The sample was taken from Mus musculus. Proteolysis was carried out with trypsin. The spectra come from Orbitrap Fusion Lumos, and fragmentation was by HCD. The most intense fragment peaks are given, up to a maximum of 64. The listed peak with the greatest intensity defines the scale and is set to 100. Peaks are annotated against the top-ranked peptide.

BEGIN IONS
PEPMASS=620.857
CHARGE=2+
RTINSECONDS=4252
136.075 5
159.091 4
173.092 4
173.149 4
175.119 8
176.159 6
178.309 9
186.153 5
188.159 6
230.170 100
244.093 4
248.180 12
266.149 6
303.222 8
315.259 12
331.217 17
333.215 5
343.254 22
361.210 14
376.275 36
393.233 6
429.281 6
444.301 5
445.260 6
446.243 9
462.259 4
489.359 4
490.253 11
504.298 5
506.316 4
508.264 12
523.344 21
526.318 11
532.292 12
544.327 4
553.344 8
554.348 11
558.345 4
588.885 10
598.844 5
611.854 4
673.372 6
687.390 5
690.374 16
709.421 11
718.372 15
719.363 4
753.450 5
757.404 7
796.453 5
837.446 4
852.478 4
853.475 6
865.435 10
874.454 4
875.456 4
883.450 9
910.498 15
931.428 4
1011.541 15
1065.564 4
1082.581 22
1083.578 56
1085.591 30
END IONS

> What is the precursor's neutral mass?
Multiplying (m/z − 1.00728) by 2 gives a neutral mass of 1239.699 Da.

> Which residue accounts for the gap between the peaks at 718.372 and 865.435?
The step is 147.063; phenylalanine (F) has residue mass 147.068 and matches it.

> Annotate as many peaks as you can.
376.275: y1 +K(+229.16) | 523.344: y2 +F | 709.421: y3 +W | 796.453: y4 +S | 853.475: y5 +G | 910.498: y6 +G | 331.217: b1 +(+229.16)-T | 445.260: b3 +GG | 532.292: b4 +S | 718.372: b5 +W | 865.435: b6 +F | 506.316: y2-17 | 303.222: a1 | 504.298: a4 | 690.374: a5 | 837.446: a6 | 611.854: parent-18^2 | 159.091: Imm-W | 230.170: tag ion

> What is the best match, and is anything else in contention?
(+229.16)-TGGSWFK(+229.16)
Conf.: very high, 99%

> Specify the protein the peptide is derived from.
Sodium/potassium-transporting ATPase subunit beta-1 (Atp1b1, P14094), residues 28 to 34.